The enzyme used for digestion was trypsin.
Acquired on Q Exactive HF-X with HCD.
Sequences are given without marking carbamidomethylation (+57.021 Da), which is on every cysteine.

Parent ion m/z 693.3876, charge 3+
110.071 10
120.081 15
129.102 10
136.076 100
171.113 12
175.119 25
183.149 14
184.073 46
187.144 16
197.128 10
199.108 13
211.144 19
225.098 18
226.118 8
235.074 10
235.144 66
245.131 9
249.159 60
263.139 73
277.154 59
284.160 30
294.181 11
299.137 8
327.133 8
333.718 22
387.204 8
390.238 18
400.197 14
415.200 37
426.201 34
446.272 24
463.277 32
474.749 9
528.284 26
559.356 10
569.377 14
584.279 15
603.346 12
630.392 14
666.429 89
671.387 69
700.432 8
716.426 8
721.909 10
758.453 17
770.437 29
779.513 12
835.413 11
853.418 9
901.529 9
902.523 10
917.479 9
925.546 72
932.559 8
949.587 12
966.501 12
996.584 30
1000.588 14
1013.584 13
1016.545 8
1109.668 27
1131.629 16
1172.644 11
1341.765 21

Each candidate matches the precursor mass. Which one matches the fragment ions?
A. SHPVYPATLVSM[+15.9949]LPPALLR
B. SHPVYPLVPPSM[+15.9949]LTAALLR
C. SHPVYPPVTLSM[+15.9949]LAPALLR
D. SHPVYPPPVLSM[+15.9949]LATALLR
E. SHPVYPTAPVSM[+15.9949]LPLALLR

A - SHPVYPATLVSM[+15.9949]LPPALLR. Number of matched b and y ions: 10 for A, 3 for B, 4 for C, 3 for D and 4 for E.

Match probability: 0.99
Matched peaks:
imm(Y)	136.076
y6	666.429
int. PVYPA	528.284
y1	175.119
y6^2+	333.718
b2	225.098
b5	584.279
y5	569.377
y9	1013.584
y7	779.513
y9-64	949.587
b9	966.501
b8-18	835.413
imm(H)	110.071
b8	853.418
b9-18^2+	474.749